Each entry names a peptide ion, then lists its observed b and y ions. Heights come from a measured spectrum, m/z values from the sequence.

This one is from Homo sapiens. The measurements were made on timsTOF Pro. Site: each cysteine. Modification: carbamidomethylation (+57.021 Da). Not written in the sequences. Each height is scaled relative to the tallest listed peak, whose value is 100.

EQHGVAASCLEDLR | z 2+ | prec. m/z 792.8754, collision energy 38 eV
288.203 36 y2
395.167 41 b3
551.257 100 b5
622.294 72 b6
892.419 50 y7
963.456 30 y8
1034.494 17 y9
1133.562 28 y10
1182.521 18 b11
1190.583 66 y11
1297.548 52 b12
1327.642 34 y12

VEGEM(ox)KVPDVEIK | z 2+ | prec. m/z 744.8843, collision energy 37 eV
260.197 77 y2
562.218 62 b5
690.313 53 b6
700.388 47 y6
789.381 42 b7
799.456 100 y7
1001.461 75 b9
1074.586 69 y9
1100.529 52 b10
1229.572 59 b11
1342.656 30 b12

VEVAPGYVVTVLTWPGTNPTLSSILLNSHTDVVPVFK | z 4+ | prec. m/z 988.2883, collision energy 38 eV
229.118 100 b2
295.189 62 y5^2
328.187 63 b3
1015.546 47 b10
1034.078 59 y19^2
1218.660 55 y23^2
1227.698 58 b12

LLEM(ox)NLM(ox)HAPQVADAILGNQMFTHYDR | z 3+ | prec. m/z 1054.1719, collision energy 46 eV
453.209 50 y3
543.260 100 b9^2
691.320 66 y11^2
705.349 59 b12^2
730.380 74 b6
798.381 67 b14^2
838.384 60 y6
969.425 50 y7
1085.512 52 b9
1216.068 22 y21^2
1268.548 39 y10
1494.716 40 y12

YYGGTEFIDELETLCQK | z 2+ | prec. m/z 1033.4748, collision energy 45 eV
384.155 67 b3
435.202 60 y3
441.177 44 b4
548.286 65 y4
649.334 58 y5
671.267 81 b6
778.376 58 y6
818.336 62 b7
891.460 40 y7
931.420 53 b8
1020.503 29 y8
1135.530 100 y9
1175.489 81 b10
1248.614 37 y10
1288.573 30 b11

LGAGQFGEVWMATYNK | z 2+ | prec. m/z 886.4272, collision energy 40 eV
299.171 100 b4
424.219 36 y3
525.267 68 y4
574.298 42 b6
596.304 98 y5
727.344 77 y6
760.362 37 b8
859.431 31 b9
913.424 8 y7
1012.492 30 y8
1141.535 40 y9
1198.556 45 y10
1247.588 53 b12
1345.625 27 y11

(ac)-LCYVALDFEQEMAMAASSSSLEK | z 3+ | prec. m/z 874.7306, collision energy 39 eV
276.155 52 y2
476.271 100 y4
563.304 45 y5
649.301 39 b5
650.336 38 y6
737.368 79 y7
808.405 72 y8
879.442 14 y9
1281.582 30 b10

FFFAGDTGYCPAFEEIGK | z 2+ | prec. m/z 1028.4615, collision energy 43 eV
295.144 81 b2
442.213 58 b3
446.261 96 y4
513.250 37 b4
570.271 47 b5
575.304 100 y5
685.298 76 b6
722.372 58 y6
786.346 38 b7
843.367 70 b8
890.462 59 y8
1006.430 24 b9
1050.492 51 y9
1270.577 79 y11
1371.625 28 y12
1486.652 69 y13
1543.673 56 y14
1614.710 57 y15

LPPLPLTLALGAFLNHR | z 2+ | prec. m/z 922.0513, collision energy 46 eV
308.197 100 b3
421.281 87 b4
426.221 50 y3
631.418 35 b6
686.373 19 y5
732.465 36 b7
757.410 33 y6
814.432 62 y7
927.516 41 y8
998.553 15 y9
1111.637 6 y10
1212.685 33 y11
1422.822 42 y13
1632.958 22 y15
1668.984 6 b16

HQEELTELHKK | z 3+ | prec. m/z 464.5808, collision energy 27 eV
266.125 31 b2
275.208 53 y2
378.224 45 y6^2
412.267 33 y3
524.210 100 b4
525.351 21 y4
563.809 38 y9^2
627.838 79 y10^2
637.294 48 b5
654.393 43 y5
755.441 36 y6
867.384 53 b7
1126.610 38 y9

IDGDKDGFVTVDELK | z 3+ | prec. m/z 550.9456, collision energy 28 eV
260.197 89 y2
504.266 100 y4
603.335 43 y5
644.289 51 b6
701.310 49 b7
704.383 96 y6
711.859 13 y13^2
769.373 92 y14^2
803.451 36 y7
848.378 32 b8
947.447 51 b9
1007.541 44 y9
1122.568 27 y10